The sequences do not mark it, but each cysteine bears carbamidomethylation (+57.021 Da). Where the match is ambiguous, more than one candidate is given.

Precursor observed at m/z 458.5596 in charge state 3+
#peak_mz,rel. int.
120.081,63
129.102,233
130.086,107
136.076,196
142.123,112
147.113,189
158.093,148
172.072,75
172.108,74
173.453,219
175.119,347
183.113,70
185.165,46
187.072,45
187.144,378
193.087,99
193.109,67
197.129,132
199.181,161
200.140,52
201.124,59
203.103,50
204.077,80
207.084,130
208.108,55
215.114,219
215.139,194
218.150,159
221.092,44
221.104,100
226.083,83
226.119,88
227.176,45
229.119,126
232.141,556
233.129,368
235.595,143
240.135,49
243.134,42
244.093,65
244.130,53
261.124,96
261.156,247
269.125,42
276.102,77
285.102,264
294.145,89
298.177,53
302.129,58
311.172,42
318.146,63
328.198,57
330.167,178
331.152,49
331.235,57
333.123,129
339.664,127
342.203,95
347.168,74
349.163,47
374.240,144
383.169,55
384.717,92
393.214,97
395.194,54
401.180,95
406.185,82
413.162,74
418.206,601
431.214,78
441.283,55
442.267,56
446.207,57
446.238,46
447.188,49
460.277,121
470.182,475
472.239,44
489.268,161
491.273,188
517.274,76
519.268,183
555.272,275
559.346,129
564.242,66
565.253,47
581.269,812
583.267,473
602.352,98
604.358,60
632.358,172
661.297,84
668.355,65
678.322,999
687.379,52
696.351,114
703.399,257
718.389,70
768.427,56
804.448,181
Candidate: HM(+15.99)QGLLPYGEGR - very high, 99%
PTMs: oxidation on M2
Monoisotopic mass: 1372.6558 Da
Error: +0.9 ppm
Explained intensity: 56%
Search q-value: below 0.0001
Protein: Large ribosomal subunit protein bL35 (rpmI, Q8RGH1)
Species: Fusobacterium nucleatum
Precursor neutral mass: 1372.657 Da
Residues the ladder does not order: H1-M2, G9-E10
Annotated peaks:
y6: 678.322
y5: 581.269
y4: 418.206
y2: 232.141
b4: 470.182
b5: 583.267
int. PY-CO: 233.129
y1: 175.119
a5: 555.272
b2: 285.102
y2-NH3: 215.114
immonium Y: 136.076
b5-CH4SO: 519.268
int. LL-CO: 199.181
y1-NH3: 158.093
b4++: 235.595
b3++: 207.084
int. M(+15.99)QG: 333.123
y6++: 339.664
b6: 696.351
b2-CH4SO: 221.104
int. PY: 261.124
y4-NH3: 401.180
y6-NH3: 661.297
int. GEG-H2O: 226.083
b4-CH4SO: 406.185
int. M(+15.99)Q: 276.102
b3: 413.162
y5-NH3: 564.242
int. GEG: 244.093
a6: 668.355
int. PYG: 318.146
int. M(+15.99)QGL: 446.207
y6-NH3++: 331.152
int. PYGE: 447.188
b3-CH4SO: 349.163
b5-H2O: 565.253
int. GE: 187.072
int. LL: 227.176
int. YG: 221.092

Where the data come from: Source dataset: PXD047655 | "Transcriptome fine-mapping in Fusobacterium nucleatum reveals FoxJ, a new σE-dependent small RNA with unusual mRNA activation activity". Taxonomy: Fusobacterium nucleatum subsp. nucleatum ATCC 23726. Conditions of this sample: strain: ATCC 23726; material: cells; genome: NZ_CP028109.1. Digestion enzyme: trypsin. Instrument used: Orbitrap Fusion. Fragmentation used: HCD.